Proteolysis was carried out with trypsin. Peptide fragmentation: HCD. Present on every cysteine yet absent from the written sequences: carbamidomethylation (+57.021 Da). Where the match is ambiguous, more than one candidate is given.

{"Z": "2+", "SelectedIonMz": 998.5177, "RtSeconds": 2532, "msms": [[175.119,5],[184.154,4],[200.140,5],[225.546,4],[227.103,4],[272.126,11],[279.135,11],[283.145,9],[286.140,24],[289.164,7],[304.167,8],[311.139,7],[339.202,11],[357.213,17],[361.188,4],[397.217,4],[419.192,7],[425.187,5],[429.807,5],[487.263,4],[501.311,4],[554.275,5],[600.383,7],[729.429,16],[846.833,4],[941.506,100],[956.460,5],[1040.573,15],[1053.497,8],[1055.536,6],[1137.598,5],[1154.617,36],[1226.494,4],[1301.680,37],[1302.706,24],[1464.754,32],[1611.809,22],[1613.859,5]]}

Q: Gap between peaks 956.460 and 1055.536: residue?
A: They sit 99.076 apart, and that matches valine (V) (residue mass 99.068).

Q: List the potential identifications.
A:
1) LDGVFYFNVPDEVLVNR: 0.99

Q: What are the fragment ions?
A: y_1 at 175.119; y_2 at 289.164; y_4 at 501.311; y_5 at 600.383; y_6 at 729.429; y_8 at 941.506; y_9 at 1040.573; y_10 at 1154.617; y_11 at 1301.680; y_12 at 1464.754; y_13 at 1611.809; b_3 at 286.140; b_8 at 956.460; b_9 at 1055.536; y_10-17 at 1137.598; internal DGV at 272.126; internal FY-28 at 283.145; internal GVF at 304.167; internal FY at 311.139; internal FNV at 361.188; internal DGVF at 419.192

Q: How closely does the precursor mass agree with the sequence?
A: Calculated m/z 998.5124 implies an error of +5.3 ppm.

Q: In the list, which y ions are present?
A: y1, y2, y4, y5, y6, y8, y9, y10, y11, y12 and y13.

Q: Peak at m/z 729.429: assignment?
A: For m/z 729.429, the assignment is y_6: the last 6 residues (EVLVNR), charge 1+.

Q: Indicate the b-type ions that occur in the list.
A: b3, b8 and b9.